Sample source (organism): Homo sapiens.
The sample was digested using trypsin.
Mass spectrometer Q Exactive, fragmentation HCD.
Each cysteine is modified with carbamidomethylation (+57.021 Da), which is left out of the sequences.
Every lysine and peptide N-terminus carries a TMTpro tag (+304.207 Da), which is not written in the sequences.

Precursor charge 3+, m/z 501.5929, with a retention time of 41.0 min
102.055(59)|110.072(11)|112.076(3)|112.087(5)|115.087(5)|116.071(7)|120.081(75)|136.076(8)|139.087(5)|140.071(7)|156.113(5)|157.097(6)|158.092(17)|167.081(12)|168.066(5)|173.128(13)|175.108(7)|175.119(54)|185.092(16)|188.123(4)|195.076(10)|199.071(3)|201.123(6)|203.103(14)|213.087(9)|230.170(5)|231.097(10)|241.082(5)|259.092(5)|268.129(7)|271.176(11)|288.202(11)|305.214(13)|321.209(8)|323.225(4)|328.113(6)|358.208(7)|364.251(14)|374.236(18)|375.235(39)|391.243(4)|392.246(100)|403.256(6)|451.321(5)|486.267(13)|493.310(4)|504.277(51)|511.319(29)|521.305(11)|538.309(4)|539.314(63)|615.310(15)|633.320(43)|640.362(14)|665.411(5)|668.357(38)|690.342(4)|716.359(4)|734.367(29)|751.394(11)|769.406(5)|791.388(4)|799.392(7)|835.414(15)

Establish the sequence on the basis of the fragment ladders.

The precursor m/z of 501.5929 at charge 3+ translates to a neutral mass of 1501.757 Da.

Take water plus a proton (19.018) as the start and read the y series from the C-terminus:
y1 175.119: +156.101 = R
y2 288.202: +113.083 = L/I
y3 375.235: +87.033 = S
y4 504.277: +129.042 = E
y5 633.320: +129.043 = E
y6 734.367: +101.047 = T
y7 835.414: +101.047 = T
Taking the last y ion from MH+ leaves 667.35 = a gap, not read here

b ions read from the N-terminal end; the starting point is a proton (1.007):
b1 392.246: +391.239 = S with the terminal +304.21
b2 539.314: +147.068 = F
b3 668.357: +129.043 = E
b4 769.406: +101.049 = T

matched_peptide = SFETTEESLR; calculated_mass = 1501.758 Da. Note that the steps do not separate L from I.

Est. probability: 99%
Peak labels: 102.055 (imm(E)); 112.087 (imm(R-NH3)); 120.081 (imm(F)); 158.092 (y1-NH3); 173.128 (internal SL-CO); 175.108 (internal TT-CO); 175.119 (y1); 185.092 (internal TT-H2O); 188.123 (y3++); 201.123 (internal SL); 203.103 (internal TT); 213.087 (internal ET-H2O); 231.097 (internal ET); 241.082 (internal EE-H2O); 259.092 (internal EE); 271.176 (y2-NH3); 288.202 (y2); 305.214 (tag ion); 358.208 (y3-NH3); 364.251 (a1); 375.235 (y3); 392.246 (b1); 486.267 (y4-H2O); 504.277 (y4); 511.319 (a2); 521.305 (b2-H2O); 539.314 (b2); 615.310 (y5-H2O); 633.320 (y5); 640.362 (a3); 668.357 (b3); 716.359 (y6-H2O); 734.367 (y6); 751.394 (b4-H2O); 769.406 (b4); 835.414 (y7)